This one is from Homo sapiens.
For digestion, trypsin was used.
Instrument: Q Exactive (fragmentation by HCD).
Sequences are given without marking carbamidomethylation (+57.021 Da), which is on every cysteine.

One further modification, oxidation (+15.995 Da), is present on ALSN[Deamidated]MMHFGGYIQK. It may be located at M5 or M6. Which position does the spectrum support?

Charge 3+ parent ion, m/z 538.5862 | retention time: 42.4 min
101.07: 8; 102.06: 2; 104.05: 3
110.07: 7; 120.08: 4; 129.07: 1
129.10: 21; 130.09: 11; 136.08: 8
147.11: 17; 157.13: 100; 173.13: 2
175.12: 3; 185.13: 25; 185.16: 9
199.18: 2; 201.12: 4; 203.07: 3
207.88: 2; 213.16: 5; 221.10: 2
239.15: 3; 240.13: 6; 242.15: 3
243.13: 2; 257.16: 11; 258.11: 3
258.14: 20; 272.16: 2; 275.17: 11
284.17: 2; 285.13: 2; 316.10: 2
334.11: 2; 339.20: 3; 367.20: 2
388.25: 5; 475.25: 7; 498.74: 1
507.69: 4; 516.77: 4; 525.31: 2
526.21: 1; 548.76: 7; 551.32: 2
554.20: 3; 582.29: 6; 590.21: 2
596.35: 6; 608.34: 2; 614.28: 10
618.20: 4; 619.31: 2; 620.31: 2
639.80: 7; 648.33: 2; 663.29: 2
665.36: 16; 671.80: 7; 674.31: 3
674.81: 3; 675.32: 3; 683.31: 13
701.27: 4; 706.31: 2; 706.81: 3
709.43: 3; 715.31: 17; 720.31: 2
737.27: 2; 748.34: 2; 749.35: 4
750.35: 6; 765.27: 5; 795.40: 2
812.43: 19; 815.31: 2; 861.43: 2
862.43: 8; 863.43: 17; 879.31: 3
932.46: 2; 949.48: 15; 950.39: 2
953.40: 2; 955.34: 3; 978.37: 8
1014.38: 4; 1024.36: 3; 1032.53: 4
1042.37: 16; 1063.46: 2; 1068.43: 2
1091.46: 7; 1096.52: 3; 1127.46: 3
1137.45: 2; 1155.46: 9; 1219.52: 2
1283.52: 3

What is seen for y9^2 at 548.76 and y9 at 1096.52 fits M6 and does not fit M5. It sits on M6: ALSN[Deamidated]MM[Oxidation]HFGGYIQK.

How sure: 98%
Fragment assignments:
ion	m/z
imm. Q	101.07
imm. M	104.05
imm. H	110.07
imm. F	120.08
y1-H2O	129.10
y1-NH3	130.09
imm. Y	136.08
y1	147.11
a2	157.13
int. LS-CO	173.13
b2	185.13
int. LS	201.12
int. SN[Deamidated]	203.07
int. IQ	242.15
y2-H2O	257.16
y2-NH3	258.14
b3	272.16
y2	275.17
int. HF	285.13
int. SN[Deamidated]M-H2O	316.10
int. SN[Deamidated]M	334.11
y3	388.25
y8^2	475.25
y9-CH4SO^2	516.77
y9^2	548.76
y4	551.32
y10-CH4SO^2	582.29
y5	608.34
y10^2	614.28
y11-CH4SO^2	639.80
y6-NH3	648.33
y11-NH3^2	663.29
y6	665.36
y11^2	671.80
y12-CH4SO^2	683.31
y12-H2O^2	706.31
y12-NH3^2	706.81
y12^2	715.31
y7-NH3	795.40
y7	812.43
y8-NH3	932.46
y8	949.48
y9-CH4SO	1032.53
y9	1096.52